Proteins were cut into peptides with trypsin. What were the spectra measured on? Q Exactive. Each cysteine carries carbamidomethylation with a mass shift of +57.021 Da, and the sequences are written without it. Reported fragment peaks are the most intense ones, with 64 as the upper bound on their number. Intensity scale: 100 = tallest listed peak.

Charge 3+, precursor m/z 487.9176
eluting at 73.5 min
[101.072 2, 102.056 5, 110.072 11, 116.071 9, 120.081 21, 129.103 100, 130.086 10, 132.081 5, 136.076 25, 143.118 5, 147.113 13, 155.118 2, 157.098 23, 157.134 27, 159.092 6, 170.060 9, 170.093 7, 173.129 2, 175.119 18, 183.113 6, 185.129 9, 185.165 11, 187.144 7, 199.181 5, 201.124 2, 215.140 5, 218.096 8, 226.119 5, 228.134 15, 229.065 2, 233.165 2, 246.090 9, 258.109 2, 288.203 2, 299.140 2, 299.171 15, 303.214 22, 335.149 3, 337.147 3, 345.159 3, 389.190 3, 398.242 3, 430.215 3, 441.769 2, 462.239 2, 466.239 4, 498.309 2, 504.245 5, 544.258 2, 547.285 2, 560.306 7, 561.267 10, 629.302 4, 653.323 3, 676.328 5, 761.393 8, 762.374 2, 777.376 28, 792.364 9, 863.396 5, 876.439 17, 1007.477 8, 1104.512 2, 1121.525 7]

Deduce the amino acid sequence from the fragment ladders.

Precursor m/z = 487.9176, charge = 3+, neutral mass = 1460.731 Da.

y series (read from the C-terminus; start 19.018, water plus a proton):
y1 175.119: +156.101 = R
y2 303.214: +128.095 = K
y4 547.285: +244.071 = a gap that may be D + E, or M(+15.99) + P (this step gives no order)
y5 676.328: +129.043 = E
y6 777.376: +101.048 = T
y7 876.439: +99.063 = V
y8 1007.477: +131.038 = M
y9 1121.525: +114.048 = N
From: last y ion; to: whole peptide (MH+); difference: 340.21 = a gap (residues unknown)

The b ladder begins at 1.007 (a proton) and is read from the N-terminus:
b(n) 157.098: +156.091 = a gap that may be R, or G + V (this step gives no order)
b(n) 228.134: +71.036 = A

Across the two ladders, b 228.134 to the complement of y 1121.525: 113.09 = L/I

Combined: <gap 156.091>ALNMVTE<gap 244.071>KR. These steps give only the mass of each gap. Read L as L or I.

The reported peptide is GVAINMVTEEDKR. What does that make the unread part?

156.091: GV, 156.090 by calculation
244.071: ED, 244.070 by calculation
The peptide's calculated mass is 1460.729 Da.

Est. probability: 0.99
Ions assigned:
  102.056 imm. E
  129.103 a2
  157.098 b2
  157.134 internal AI-CO
  173.129 internal VT-CO
  175.119 y1
  183.113 internal VT-H2O
  185.129 internal AI
  201.124 internal VT
  218.096 internal NM-CO
  228.134 b3
  246.090 internal NM
  299.171 internal AIN
  303.214 y2
  345.159 internal NMV
  389.190 y6²⁺
  398.242 internal VAIN
  430.215 y7-NH3²⁺
  504.245 y8²⁺
  547.285 y4
  561.267 y9²⁺
  653.323 y11²⁺
  676.328 y5
  777.376 y6
  876.439 y7
  1007.477 y8
  1121.525 y9